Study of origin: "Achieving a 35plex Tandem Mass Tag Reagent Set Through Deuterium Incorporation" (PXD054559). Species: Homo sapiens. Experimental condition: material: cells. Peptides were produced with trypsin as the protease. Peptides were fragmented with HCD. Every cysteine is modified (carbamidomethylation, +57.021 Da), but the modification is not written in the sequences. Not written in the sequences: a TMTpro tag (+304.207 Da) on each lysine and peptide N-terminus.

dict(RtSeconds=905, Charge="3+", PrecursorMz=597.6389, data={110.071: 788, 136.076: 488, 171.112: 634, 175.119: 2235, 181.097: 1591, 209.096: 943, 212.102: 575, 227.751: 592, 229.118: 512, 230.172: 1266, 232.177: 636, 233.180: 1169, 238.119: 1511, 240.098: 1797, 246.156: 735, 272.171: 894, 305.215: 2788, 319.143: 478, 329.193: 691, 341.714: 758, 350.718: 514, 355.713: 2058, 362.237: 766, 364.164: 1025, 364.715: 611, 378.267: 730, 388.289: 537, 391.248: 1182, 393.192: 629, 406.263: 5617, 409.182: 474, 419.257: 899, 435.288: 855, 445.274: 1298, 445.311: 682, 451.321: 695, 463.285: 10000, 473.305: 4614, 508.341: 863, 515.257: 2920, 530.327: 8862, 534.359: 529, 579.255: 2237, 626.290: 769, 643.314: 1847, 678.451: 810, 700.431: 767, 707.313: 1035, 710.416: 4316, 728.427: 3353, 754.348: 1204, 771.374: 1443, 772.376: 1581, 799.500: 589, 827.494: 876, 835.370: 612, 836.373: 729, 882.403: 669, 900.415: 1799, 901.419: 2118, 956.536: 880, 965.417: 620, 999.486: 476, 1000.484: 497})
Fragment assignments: y1 = 175.12; y2 = 246.16; y3 = 393.19; y5 = 579.26; y6 = 707.31; y7 = 835.37; b2 = 473.31; b3 = 530.33; b5 = 728.43; b6 = 827.49; b7 = 956.54; y3-CH4SO = 329.19; y5-CH4SO = 515.26; y6-CH4SO = 643.31; y7-CH4SO = 771.37; y7-H2O^2 = 409.18; y8-CH4SO = 900.42; y9-CH4SO = 999.49; b5-H2O = 710.42; a2 = 445.31; a5 = 700.43; a6 = 799.50; tag ion = 305.22; y9-CH4SO 13C = 1000.48
Best candidate: PAGPTVEQQGEM[Oxidation]AR, very strong
Modifications: oxidation on M12
Molecular formula: C68[13C]7H124N20[15N]2O26S
Calculated monoisotopic mass: 1789.8953 Da
Precursor error: -0.3 ppm
Bonds covered: 10 of 13
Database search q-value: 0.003
Protein match: Delta-1-pyrroline-5-carboxylate synthase (ALDH18A1, P54886)
Protein positions: 358-371
Organism: Homo sapiens
Observed mass: 1789.895 Da